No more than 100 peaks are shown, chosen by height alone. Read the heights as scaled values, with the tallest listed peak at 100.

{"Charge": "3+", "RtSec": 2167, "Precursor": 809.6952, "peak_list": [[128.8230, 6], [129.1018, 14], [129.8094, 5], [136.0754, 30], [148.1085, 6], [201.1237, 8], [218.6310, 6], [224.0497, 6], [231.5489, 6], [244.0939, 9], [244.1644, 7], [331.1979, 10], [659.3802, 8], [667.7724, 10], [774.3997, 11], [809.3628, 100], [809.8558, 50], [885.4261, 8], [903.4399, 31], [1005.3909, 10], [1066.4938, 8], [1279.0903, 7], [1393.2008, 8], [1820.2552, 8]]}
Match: GNKDTNEMDLENYEDTLNSPK, fairly confident
PTMs: none
Formula: C99H155N27O42S
Calculated mass: 2426.0544 Da
Share of listed intensity explained: 39%
Backbone bonds with an ion: 7 of 20
From protein: Dipeptidyl aminopeptidase 1 (DPAP1, Q8IIJ9)
Protein positions: 342-362
Species: Plasmodium falciparum
Neutral mass: 2426.064 Da
Termini: one end was not made by the enzyme
Ions assigned: y1-H2O (129.1018); immonium Y (136.0754); NE internal (244.0939); y2 (244.1644); y3 (331.1979); y6 (659.3802); y7 (774.3997); y8-H2O (885.4261); y8 (903.4399); b9 (1005.3909); y9 (1066.4938)

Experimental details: Organism of origin: Plasmodium falciparum 3D7. Recorded for this sample: material: infected red blood cells, mid-trophozoite stage; genotype: PTP7-GFP endogenous tag; treatment: GFP-Trap pull-down of PTP7-GFP; time: mid-trophozoite stage; medium: RPMI 1640 with human serum and AlbuMAX II, human red blood cells; extract: co-immunoprecipitation eluate (GFP-Trap). The sample was digested using trypsin. Spectra from Q Exactive HF.